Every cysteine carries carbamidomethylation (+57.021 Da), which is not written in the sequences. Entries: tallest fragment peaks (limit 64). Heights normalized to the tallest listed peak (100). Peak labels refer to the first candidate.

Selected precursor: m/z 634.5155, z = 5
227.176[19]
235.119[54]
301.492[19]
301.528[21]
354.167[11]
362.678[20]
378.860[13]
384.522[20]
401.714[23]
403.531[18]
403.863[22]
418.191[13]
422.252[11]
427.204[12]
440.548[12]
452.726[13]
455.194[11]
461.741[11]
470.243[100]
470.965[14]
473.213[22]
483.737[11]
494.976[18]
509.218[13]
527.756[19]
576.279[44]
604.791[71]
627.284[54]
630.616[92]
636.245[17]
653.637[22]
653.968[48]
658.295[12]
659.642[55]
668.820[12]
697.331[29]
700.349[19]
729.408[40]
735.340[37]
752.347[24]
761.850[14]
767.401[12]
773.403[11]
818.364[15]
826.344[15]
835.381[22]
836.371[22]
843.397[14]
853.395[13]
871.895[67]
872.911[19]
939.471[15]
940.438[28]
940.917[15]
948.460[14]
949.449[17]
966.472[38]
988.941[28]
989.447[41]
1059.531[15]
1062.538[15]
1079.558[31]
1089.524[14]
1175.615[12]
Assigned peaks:
227.176: int(LL)
235.119: int(PH)
384.522: y10(3+)
401.714: y7(2+)
403.531: y11(3+)
403.863: y11(3+) isotope
418.191: b8-H2O(2+)
427.204: b8(2+)
470.243: y8(2+)
483.737: b9(2+)
509.218: b4
527.756: y9(2+)
576.279: y10(2+)
604.791: y11(2+)
627.284: y17(3+)
636.245: b6-NH3
659.642: y18(3+)
668.820: y12(2+)
697.331: y13(2+)
752.347: b7
761.850: y14(2+)
835.381: b8-H2O
836.371: b8-NH3
843.397: y15(2+)
853.395: b8
871.895: y16(2+)
939.471: y8
940.438: y17(2+)
948.460: b9-H2O
949.449: b9-NH3
966.472: b9
988.941: y18(2+)
989.447: y18(2+) isotope
1062.538: b10-NH3
1079.558: b10
1175.615: b11-NH3
Suggested sequence: WGQHSGVTLLLPHGYEGQGPDHSSARPER (0.99)
Modified residues: none; Chemical formula: C138H206N44O43; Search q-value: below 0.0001; From protein: Multifunctional oxoglutarate decarboxylase/oxoglutarate dehydrogenase thiamine pyrophosphate-binding subunit/dihydrolipoyllysine-residue succinyltransferase subunit (OGH68_24680, A0ABY6IBF5); Residues the ladder does not order: W1-H4, S5-V7, S23-R29

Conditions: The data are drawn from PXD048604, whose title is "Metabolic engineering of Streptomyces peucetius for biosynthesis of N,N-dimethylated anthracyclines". Derived from Streptomyces peucetius subsp. caesius. The proteins underwent trypsin digestion. Fragmentation was carried out by HCD, with Q Exactive HF as the instrument.